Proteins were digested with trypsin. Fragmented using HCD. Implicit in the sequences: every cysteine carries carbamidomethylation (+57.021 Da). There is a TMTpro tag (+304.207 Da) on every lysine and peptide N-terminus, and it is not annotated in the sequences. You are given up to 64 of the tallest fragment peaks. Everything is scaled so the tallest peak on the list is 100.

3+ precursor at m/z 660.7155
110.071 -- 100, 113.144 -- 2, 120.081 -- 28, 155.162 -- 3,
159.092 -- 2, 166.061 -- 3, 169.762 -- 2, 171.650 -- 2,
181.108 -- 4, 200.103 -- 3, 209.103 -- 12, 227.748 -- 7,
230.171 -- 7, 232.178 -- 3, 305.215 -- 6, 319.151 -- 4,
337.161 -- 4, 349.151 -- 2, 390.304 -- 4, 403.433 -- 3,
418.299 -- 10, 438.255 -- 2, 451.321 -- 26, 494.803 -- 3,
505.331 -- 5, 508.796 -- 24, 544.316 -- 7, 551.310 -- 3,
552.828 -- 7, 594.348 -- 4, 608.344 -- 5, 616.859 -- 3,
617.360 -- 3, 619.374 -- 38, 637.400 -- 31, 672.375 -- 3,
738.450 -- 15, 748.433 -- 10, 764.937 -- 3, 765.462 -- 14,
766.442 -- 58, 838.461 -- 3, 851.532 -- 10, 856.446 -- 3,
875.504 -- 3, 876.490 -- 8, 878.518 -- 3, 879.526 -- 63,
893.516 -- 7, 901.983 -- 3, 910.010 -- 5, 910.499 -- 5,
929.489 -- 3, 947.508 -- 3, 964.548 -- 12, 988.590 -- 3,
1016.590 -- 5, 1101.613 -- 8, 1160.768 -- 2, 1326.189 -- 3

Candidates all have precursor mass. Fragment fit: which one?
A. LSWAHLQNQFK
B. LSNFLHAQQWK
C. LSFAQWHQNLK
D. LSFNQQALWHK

B
Ion types: b and y; matched: 3 for A, 17 for B, 3 for C and 4 for D.

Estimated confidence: 99%
Ions assigned: imm H at 110.071, imm F at 120.081, imm W at 159.092, int. HA-CO at 181.108, int. AQ at 200.103, int. HA at 209.103, cleaved tag at 305.215, int. HAQ at 337.161, int. SNF at 349.151, a1 at 390.304, b1 at 418.299, y1 at 451.321, b2 at 505.331, b6 2+ at 508.796, b7 2+ at 544.316, y6 2+ at 551.310, b8 2+ at 608.344, b3 at 619.374, y2 at 637.400, b9 2+ at 672.375, a4 at 738.450, b4-H2O at 748.433, y3 at 765.462, b4 at 766.442, a5 at 851.532, y4-H2O at 875.504, y4-NH3 at 876.490, b5 at 879.526, y4 at 893.516, y5 at 964.548, a6 at 988.590, b6 at 1016.590, y6 at 1101.613